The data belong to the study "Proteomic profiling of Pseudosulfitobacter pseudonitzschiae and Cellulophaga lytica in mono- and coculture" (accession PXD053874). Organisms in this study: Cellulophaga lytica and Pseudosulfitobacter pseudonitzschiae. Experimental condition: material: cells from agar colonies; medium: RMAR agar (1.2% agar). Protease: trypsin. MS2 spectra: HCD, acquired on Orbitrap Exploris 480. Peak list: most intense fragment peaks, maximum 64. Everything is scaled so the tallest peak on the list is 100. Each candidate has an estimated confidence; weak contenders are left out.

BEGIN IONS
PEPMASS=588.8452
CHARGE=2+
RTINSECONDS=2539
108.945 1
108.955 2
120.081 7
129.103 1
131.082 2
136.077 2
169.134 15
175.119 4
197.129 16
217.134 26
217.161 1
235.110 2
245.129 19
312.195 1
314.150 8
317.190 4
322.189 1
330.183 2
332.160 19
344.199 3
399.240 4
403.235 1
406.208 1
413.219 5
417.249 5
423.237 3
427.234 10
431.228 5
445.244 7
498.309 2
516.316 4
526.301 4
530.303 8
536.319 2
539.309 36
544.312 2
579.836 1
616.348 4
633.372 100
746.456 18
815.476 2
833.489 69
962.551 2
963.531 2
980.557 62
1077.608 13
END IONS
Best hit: VPFSLPITFR
Reliability: 99%
Formula: C58H89N13O13; Monoisotopic mass: 1175.6703 Da; Precursor mass error: +4.7 ppm; Matched intensity: 95%; Bond coverage: 9 of 9; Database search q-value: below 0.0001
Identified fragments: {"F immonium": 120.081, "a2": 169.134, "y1": 175.119, "b2": 197.129, "int(PF-CO)": 217.134, "int(FS)": 235.110, "int(PF)": 245.129, "int(PIT)": 312.195, "int(PFS-H2O)": 314.150, "y5++": 317.190, "y2": 322.189, "int(PFS)": 332.160, "b3": 344.199, "a4": 403.235, "y3-NH3": 406.208, "b4-H2O": 413.219, "y7++": 417.249, "y3": 423.237, "b4": 431.228, "int(PFSL)": 445.244, "a5": 516.316, "b5-H2O": 526.301, "y9-H2O++": 530.303, "y4": 536.319, "y9++": 539.309, "b5": 544.312, "precursor-H2O++": 579.836, "y5-NH3": 616.348, "y5": 633.372, "y6": 746.456, "y7-H2O": 815.476, "y7": 833.489, "y8-H2O": 962.551, "y8-NH3": 963.531, "y8": 980.557, "y9": 1077.608}